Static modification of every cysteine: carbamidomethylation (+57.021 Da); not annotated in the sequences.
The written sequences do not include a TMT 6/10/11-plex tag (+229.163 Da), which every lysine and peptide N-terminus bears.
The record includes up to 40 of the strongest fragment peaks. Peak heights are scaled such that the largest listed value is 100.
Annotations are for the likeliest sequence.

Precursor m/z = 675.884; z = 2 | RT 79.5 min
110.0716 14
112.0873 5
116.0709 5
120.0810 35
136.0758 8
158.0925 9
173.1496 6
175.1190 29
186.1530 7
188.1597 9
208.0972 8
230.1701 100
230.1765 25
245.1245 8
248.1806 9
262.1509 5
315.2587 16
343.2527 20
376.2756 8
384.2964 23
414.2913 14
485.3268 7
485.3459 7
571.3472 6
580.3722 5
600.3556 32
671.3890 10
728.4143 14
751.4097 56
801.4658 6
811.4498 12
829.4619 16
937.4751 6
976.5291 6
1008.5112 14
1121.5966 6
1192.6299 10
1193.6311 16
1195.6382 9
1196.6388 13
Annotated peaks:
112.0873	imm. R-NH3
120.0810	imm. F
158.0925	y1-NH3
175.1190	y1
230.1701	cleaved tag
245.1245	y2-NH3
262.1509	y2
315.2587	a1
343.2527	b1
414.2913	b2
485.3268	b3
600.3556	b4
671.3890	b5
728.4143	b6
751.4097	y7
801.4658	a7
811.4498	b7-H2O
829.4619	b7
937.4751	y9
976.5291	b8
1008.5112	y10
Top hit: LAADAGTFLSR
Confidence: 0.99
Other candidates: nothing close
Formula: C57[13C]4H100N15[15N]O18 | Matched intensity: 68% | Bond coverage: 10 of 10 | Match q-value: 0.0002 | Source protein: Endophilin-B1 (SH3GLB1, Q9Y371) | Neutral mass: 1349.753 Da

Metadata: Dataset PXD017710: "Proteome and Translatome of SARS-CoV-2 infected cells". The biological source of the sample is Homo sapiens. Digestion protease: trypsin. Instrument: Q Exactive HF (fragmentation by HCD).